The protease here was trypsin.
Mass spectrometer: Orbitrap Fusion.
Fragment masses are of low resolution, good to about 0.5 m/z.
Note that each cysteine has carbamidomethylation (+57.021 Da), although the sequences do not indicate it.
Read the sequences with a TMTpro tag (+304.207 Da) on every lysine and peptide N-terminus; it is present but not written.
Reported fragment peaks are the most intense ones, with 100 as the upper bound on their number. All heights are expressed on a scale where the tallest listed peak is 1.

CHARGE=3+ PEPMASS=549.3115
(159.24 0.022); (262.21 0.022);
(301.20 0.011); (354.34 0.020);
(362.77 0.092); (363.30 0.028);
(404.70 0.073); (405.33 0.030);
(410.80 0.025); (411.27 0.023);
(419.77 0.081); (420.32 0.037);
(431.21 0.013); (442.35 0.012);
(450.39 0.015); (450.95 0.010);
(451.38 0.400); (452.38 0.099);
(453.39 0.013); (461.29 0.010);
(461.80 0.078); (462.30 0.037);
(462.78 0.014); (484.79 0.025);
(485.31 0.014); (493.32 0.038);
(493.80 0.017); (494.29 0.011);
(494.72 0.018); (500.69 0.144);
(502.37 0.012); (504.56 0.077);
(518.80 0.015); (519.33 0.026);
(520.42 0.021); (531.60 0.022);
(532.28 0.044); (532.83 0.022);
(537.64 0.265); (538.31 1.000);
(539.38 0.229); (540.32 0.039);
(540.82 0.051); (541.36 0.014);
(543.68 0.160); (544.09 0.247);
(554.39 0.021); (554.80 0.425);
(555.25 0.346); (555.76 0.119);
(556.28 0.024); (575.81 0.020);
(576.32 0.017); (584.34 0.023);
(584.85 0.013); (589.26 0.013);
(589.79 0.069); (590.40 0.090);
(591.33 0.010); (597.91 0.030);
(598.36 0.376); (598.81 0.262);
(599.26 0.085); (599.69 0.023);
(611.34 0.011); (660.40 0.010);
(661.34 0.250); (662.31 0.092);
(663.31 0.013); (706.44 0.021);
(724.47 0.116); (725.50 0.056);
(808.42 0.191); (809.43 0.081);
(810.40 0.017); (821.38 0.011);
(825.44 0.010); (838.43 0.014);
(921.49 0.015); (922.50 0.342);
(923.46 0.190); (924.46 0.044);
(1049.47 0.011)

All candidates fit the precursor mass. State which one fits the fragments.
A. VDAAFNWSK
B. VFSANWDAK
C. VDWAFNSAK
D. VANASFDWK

Answer: A
Matched b and y ions: 13 for A, 3 for B, 4 for C and 6 for D.

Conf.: almost certain
Peak labels: y1 = 451.38, y2 = 538.31, y3 = 724.47, y3 2+ = 362.77, y4 = 838.43, y4 2+ = 419.77, y5 2+ = 493.32, b2 = 519.33, b3 = 590.40, b4 = 661.34, b5 = 808.42, b5 2+ = 404.70, b6 = 922.50, b6 2+ = 461.80, b7 2+ = 554.80, b8 2+ = 598.36, y3-H2O = 706.44, y4-H2O 2+ = 410.80, prec-H2O 3+ = 543.68, W immonium = 159.24, y1 13C = 452.38, y2 13C = 539.38, b3 13C = 591.33, b4 13C = 662.31, y3 13C = 725.50, b5 13C = 809.43, b6 13C = 923.46